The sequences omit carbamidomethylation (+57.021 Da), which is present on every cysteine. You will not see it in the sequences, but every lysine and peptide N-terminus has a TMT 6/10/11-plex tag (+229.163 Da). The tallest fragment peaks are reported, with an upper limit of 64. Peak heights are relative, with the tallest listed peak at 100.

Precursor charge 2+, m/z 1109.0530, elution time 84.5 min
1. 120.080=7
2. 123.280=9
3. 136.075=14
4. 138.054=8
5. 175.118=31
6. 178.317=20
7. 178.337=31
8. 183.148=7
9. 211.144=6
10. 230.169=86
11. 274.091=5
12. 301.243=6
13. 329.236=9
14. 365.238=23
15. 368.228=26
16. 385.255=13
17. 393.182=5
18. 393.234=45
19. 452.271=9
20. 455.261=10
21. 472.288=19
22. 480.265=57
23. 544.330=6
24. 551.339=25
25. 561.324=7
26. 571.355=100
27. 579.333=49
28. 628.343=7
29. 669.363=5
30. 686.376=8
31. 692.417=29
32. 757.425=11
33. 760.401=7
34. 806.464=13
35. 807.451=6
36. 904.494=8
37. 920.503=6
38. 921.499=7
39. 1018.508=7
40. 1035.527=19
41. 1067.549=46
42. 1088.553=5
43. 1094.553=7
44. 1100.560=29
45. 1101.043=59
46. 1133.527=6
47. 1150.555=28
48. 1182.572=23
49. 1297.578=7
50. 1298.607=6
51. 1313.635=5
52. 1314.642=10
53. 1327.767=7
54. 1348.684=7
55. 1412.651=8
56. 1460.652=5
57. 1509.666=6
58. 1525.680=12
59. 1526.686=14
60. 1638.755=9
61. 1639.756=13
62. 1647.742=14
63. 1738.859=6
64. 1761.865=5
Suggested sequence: YSVLNNDDYFADVSPLR - very high
Modified residues: only the fixed ones
Elemental formula: C97[13C]4H150N23[15N]O32
Calculated mass: 2216.0953 Da
Precursor neutral mass: 2216.091 Da
Order taken from the database: P15-L16
Marked peaks: immonium F = 120.080, immonium Y = 136.075, y1 = 175.118, internal-PL-CO = 183.148, internal-PL = 211.144, whole tag = 230.169, a1 = 365.238, y3-NH3 = 368.228, y3 = 385.255, b1 = 393.234, a2 = 452.271, y4-NH3 = 455.261, y4 = 472.288, b2 = 480.265, a3 = 551.339, b3-H2O = 561.324, y5 = 571.355, b3 = 579.333, y6-NH3 = 669.363, y6 = 686.376, b4 = 692.417, y7 = 757.425, b5 = 806.464, y8 = 904.494, b6 = 920.503, b7-NH3 = 1018.508, b7 = 1035.527, y9 = 1067.549, b8-NH3 = 1133.527, b8 = 1150.555, y10 = 1182.572, b9 = 1313.635, y13 = 1525.680, y13 13C = 1526.686, y14 = 1638.755, y14 13C = 1639.756

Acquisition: Derived from Homo sapiens. Recorded for this sample: material: cultured cells. Proteins were digested with trypsin. Peptides were fragmented with HCD and the spectra were recorded on Orbitrap Fusion Lumos.